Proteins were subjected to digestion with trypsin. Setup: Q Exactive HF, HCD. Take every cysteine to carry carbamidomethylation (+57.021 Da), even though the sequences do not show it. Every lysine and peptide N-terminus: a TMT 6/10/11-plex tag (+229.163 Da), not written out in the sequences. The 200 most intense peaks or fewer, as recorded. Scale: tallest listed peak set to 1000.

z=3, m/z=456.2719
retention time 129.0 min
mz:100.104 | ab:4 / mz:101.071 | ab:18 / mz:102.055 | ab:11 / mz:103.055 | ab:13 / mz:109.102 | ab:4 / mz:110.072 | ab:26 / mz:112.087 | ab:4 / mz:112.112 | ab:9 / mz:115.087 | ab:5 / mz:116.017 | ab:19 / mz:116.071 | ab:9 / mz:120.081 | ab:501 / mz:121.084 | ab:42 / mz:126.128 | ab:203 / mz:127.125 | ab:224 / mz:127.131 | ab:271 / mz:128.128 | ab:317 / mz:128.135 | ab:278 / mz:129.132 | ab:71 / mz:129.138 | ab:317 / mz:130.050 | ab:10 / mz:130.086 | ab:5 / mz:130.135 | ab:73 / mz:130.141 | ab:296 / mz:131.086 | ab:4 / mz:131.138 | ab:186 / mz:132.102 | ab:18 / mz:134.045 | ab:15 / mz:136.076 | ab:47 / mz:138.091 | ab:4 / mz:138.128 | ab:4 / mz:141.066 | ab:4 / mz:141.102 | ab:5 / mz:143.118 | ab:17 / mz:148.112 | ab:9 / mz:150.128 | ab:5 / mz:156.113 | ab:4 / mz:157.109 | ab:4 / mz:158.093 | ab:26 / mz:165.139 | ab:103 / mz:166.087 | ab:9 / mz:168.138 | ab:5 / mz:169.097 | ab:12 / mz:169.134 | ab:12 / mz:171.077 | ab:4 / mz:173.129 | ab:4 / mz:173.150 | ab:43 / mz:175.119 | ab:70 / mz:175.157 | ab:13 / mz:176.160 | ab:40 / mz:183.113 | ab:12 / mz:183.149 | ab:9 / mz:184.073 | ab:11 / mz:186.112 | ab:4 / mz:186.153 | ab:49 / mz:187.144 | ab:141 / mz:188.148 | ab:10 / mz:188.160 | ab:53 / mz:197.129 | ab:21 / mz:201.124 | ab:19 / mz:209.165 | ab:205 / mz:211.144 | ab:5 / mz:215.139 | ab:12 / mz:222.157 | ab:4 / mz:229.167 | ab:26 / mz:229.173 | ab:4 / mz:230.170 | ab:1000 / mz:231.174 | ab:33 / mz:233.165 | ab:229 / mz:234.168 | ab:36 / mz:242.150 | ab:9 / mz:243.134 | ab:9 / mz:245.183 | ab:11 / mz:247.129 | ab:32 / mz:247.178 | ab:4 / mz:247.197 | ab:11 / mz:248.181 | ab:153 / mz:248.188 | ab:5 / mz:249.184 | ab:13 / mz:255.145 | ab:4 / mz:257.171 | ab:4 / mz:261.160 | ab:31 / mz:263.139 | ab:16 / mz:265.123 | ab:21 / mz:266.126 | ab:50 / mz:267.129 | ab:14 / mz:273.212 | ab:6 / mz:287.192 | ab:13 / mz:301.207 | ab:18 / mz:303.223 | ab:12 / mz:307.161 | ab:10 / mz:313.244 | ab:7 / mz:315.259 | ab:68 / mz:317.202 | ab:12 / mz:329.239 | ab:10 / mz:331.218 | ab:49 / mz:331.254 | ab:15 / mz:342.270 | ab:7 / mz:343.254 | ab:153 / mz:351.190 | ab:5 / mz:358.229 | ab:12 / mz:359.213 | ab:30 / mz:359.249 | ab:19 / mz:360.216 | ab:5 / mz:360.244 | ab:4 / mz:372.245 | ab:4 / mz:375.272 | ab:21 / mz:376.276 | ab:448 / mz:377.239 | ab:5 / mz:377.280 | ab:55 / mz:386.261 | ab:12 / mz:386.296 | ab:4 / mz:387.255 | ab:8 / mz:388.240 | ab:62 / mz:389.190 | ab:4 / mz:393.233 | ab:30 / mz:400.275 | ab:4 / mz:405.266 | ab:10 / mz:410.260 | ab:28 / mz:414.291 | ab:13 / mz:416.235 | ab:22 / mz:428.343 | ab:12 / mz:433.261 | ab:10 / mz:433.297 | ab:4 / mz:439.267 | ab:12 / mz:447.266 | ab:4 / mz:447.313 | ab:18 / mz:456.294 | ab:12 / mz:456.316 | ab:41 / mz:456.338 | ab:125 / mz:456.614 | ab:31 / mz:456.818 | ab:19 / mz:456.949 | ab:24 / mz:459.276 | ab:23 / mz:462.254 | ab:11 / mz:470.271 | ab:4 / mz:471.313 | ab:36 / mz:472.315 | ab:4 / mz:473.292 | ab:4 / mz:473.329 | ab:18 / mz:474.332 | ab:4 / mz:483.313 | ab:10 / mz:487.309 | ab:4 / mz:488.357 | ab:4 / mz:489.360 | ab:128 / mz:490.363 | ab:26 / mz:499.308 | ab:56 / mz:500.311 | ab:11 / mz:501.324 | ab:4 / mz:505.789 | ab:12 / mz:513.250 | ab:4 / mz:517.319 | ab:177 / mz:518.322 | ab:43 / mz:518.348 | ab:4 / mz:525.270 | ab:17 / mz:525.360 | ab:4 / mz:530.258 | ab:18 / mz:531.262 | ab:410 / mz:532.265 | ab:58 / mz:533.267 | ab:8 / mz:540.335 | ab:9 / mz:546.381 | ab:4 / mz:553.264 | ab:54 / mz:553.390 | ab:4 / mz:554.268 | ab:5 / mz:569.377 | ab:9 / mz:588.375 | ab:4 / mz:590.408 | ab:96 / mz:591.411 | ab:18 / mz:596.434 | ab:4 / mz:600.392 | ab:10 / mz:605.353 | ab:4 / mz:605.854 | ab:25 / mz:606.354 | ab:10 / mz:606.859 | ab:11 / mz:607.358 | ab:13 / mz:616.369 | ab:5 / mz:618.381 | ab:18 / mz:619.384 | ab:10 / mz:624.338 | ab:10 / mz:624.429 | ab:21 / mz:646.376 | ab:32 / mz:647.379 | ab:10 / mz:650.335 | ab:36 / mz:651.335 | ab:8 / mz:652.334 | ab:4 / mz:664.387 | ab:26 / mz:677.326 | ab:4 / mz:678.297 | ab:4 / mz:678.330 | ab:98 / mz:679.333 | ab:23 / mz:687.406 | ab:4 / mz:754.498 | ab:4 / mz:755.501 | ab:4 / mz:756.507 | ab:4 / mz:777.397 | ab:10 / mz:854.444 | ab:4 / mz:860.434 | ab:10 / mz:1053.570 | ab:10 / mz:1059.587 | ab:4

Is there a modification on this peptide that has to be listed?
No modifications to list.

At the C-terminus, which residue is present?
K, that is, lysine.

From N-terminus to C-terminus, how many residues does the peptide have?
8 residues in total.

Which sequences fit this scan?
EGDFVTLK
Conf.: 0.99

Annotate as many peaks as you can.
imm. E = 102.055, imm. F = 120.081, imm. F iso1 = 121.084, reporter = 126.128, reporter = 127.125, reporter = 127.131, reporter = 128.128, reporter = 128.135, reporter = 129.132, reporter = 129.138, reporter = 130.135, reporter = 130.141, reporter = 131.138, cleaved tag = 230.170, cleaved tag iso1 = 231.174, y2++ = 245.183, y3-NH3++ = 287.192, a1 = 331.218, b1 = 359.213, y1-NH3 = 359.249, b1 iso1 = 360.216, y1 = 376.276, y1 iso1 = 377.280, a2 = 388.240, y5-NH3++ = 410.260, b2 = 416.235, y2 = 489.360, y2 iso1 = 490.363, b3-H2O = 513.250, b3 = 531.262, b3 iso1 = 532.265, b3 iso2 = 533.267, y3 = 590.408, y3 iso1 = 591.411, a4 = 650.335, a4 iso1 = 651.335, a4 iso2 = 652.334, b4 = 678.330, b4 iso1 = 679.333, b5 = 777.397, b6-H2O = 860.434

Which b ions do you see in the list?
b1, b2, b3, b4 and b5.

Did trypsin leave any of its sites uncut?
It has none.